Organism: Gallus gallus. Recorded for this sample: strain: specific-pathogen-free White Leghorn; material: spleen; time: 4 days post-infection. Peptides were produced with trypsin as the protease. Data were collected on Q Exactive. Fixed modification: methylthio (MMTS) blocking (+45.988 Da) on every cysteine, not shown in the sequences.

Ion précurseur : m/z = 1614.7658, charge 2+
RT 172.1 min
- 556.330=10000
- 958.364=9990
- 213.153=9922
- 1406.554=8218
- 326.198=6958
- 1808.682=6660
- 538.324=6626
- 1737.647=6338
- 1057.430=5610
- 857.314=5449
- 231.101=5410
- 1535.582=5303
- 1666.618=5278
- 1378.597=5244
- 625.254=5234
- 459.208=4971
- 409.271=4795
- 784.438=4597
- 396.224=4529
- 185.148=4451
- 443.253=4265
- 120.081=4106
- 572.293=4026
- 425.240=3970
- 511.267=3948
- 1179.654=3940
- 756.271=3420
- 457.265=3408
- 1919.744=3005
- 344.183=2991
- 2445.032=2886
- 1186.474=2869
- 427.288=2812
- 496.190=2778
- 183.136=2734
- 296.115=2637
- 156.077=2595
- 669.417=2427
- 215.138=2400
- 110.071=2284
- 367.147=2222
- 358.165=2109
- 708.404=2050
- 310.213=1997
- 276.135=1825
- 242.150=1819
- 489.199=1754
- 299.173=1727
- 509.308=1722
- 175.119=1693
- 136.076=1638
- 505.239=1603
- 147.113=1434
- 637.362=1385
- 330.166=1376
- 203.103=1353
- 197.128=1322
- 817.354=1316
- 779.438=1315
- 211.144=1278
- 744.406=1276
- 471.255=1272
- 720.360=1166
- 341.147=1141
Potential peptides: {"VIITEIDPINALQAAMEGYEVTTMEEACK": 0.99}
Theoretical neutral mass: 3227.5110 Da
Explained intensity: 59%
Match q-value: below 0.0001
Species: Gallus gallus
Neutral mass: 3227.517 Da
Labelled peaks: y1 = 147.113, y3 = 367.147, y4 = 496.190, y6 = 756.271, y7 = 857.314, y8 = 958.364, y9 = 1057.430, y10 = 1186.474, y12 = 1406.554, y13 = 1535.582, y14 = 1666.618, y15 = 1737.647, y16 = 1808.682, y22 = 2445.032, b4 = 427.288, b5 = 556.330, b6 = 669.417, b7 = 784.438, b11 = 1179.654, y17-17 = 1919.744, b4-18 = 409.271, b5-18 = 538.324, int(IT-18) = 197.128, int(TT) = 203.103, int(PI) = 211.144, int(IT) = 215.138, int(LQ) = 242.150, int(EVT) = 330.166, int(PINA) = 396.224, int(IITE) = 457.265, int(TEID) = 459.208, int(PINAL) = 509.308, int(PINALQ) = 637.362, immonium Y = 136.076